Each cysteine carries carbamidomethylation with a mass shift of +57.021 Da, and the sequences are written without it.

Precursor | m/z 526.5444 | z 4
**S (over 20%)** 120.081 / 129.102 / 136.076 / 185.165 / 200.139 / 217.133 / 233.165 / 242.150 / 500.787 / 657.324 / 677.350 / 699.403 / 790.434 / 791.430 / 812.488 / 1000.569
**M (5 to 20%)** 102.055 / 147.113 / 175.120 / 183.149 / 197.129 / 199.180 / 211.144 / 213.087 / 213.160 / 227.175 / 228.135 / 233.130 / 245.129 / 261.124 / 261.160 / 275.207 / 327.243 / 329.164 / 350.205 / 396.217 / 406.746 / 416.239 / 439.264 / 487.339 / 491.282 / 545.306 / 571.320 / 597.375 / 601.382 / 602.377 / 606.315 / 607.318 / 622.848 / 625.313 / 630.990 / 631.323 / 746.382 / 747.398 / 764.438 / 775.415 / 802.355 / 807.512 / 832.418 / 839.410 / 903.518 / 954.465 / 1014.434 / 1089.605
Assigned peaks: y1 (147.113), y2 (275.207), y4 (491.282), y5 (606.315), y6 (677.350), y7 (790.434), y8 (903.518), y9 (1000.569), y9^2 (500.787), y11^2 (622.848), b2 (261.160), b6 (746.382), y1-H2O (129.102), a2 (233.165), Imm-E (102.055), Imm-F (120.081)
First choice: FIEKNNLPFPLIADTDKK, secure, 99%
Chemical formula: C98H155N23O28 | Monoisotopic mass: 2102.1412 Da | Error: +3.5 ppm | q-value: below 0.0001 | Neutral mass: 2102.148 Da | Order not fixed by the main ion series: F1-I2, E3-N6, P8-F9, T15-D16
Likely interfering peptide: VINLDKDSEPDIYNAIKR [z=4] - y1 (175.120), b2 (213.160), y4 (487.339), y5 (601.382), y6 (764.438), y9 (1089.605)

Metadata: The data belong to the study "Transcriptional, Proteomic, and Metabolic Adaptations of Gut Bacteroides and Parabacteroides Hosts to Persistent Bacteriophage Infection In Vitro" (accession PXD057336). For digestion, trypsin was used. Mass spectrometer Orbitrap Exploris 480, fragmentation HCD.